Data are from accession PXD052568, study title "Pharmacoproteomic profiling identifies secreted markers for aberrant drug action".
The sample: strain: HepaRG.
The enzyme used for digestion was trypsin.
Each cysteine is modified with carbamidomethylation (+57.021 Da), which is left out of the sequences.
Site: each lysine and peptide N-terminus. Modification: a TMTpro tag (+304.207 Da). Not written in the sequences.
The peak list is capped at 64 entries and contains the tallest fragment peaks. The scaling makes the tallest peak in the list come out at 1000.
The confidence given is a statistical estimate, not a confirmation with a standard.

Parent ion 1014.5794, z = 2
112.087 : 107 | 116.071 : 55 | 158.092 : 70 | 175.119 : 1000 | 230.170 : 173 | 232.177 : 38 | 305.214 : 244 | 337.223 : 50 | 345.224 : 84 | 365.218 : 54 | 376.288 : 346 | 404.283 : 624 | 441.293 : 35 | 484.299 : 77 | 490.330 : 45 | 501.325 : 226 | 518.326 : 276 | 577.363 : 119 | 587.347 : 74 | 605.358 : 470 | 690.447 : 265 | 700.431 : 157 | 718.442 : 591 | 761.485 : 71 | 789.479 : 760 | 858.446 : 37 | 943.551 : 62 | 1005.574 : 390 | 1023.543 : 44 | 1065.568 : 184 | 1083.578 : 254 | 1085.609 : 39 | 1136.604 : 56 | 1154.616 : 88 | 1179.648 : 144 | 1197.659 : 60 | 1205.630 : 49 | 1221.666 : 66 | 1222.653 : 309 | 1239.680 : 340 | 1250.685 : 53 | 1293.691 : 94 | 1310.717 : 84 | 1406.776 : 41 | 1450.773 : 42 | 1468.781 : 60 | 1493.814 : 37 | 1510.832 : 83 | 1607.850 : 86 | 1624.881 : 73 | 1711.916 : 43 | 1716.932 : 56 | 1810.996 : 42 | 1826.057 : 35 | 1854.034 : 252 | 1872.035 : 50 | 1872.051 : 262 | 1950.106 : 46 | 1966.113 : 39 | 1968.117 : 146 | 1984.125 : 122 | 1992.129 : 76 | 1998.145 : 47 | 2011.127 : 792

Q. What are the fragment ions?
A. 112.087: Imm-R-NH3; 158.092: y1-NH3; 175.119: y1; 305.214: whole tag; 365.218: PGPI internal; 376.288: a1; 404.283: b1; 484.299: y4-NH3; 490.330: a2; 501.325: y4; 518.326: b2; 577.363: a3; 587.347: b3-H2O; 605.358: b3; 690.447: a4; 700.431: b4-H2O; 718.442: b4; 761.485: a5; 789.479: b5; 858.446: y8-NH3; 943.551: b7; 1005.574: p-H2O++; 1085.609: y10; 1221.666: y12-H2O; 1222.653: y12-NH3; 1239.680: y12; 1293.691: y13-NH3; 1310.717: y13; 1406.776: y14-NH3; 1493.814: y15-NH3; 1510.832: y15; 1607.850: y16-NH3; 1624.881: y16; 1826.057: a16; 1854.034: b16

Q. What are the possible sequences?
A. VNSLAPGPISGTEGLRR - secure